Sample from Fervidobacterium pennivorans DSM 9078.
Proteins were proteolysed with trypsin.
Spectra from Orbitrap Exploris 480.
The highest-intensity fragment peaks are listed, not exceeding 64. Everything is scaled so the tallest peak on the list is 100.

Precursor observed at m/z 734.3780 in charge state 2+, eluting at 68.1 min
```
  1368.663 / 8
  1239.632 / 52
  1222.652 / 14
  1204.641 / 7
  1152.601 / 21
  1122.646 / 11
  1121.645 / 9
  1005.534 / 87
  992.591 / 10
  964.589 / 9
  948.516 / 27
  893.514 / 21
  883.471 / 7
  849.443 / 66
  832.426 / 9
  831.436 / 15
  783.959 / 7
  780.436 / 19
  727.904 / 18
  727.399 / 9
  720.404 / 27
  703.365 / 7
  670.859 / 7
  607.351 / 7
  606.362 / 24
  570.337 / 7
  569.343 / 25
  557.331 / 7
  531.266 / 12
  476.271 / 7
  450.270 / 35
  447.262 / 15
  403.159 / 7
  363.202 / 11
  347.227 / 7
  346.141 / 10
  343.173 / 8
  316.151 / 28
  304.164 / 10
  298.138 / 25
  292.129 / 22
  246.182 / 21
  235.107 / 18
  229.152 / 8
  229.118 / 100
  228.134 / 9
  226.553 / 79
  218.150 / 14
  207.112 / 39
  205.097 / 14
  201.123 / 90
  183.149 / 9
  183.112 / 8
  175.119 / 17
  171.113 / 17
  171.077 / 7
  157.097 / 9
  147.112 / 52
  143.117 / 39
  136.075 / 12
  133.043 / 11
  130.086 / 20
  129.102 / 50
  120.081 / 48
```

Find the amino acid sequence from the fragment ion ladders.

Taking the precursor at m/z 734.3780 with its charge of 2+, we get a neutral mass of 1466.741 Da.

y series | from C-terminus | start H2O + H+ (19.018):
y1 147.112: +128.094 = K
y2 246.182: +99.070 = V
y4 450.270: +204.088 = a gap, perhaps F + G
y(n) 606.362: +156.092 = a gap, perhaps R, or G + V
y(n) 720.404: +114.042 = N
y(n) 849.443: +129.039 = E
y(n) 948.516: +99.073 = V
y(n) 1005.534: +57.018 = G
y(n) 1152.601: +147.067 = F
y(n) 1239.632: +87.031 = S
y(n) 1368.663: +129.031 = E
The gap from the last y ion to the whole peptide (MH+) is 99.09, which corresponds to V

b ions in order from the N-terminus, measured from a proton (1.007):
b2 229.118: +228.111 = a gap, perhaps D + L/I, or E + V, or M + P
b3 316.151: +87.033 = S

The steps fix VESFGVEN[156.092 Da][204.088 Da]VK, where a mass stands for residues that they leave open.

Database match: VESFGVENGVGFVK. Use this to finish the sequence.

156.092 Da is GV, whose residues add up to 156.090.
204.088 Da is GF, whose residues add up to 204.090.
Peptide mass: 1466.741 Da (calculated).

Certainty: secure, 99%
Ions assigned: 120.08 F immonium; 129.10 y1-H2O; 130.09 y1-NH3; 147.11 y1; 157.10 internal GV; 201.12 a2; 205.10 internal FG; 207.11 internal SF-CO; 229.12 b2; 229.15 y2-NH3; 235.11 internal SF; 246.18 y2; 292.13 internal SFG; 298.14 b3-H2O; 304.16 internal FGV; 316.15 b3; 450.27 y4; 606.36 y6; 720.40 y7; 831.44 y8-H2O; 832.43 y8-NH3; 849.44 y8; 948.52 y9; 1005.53 y10; 1152.60 y11; 1239.63 y12; 1368.66 y13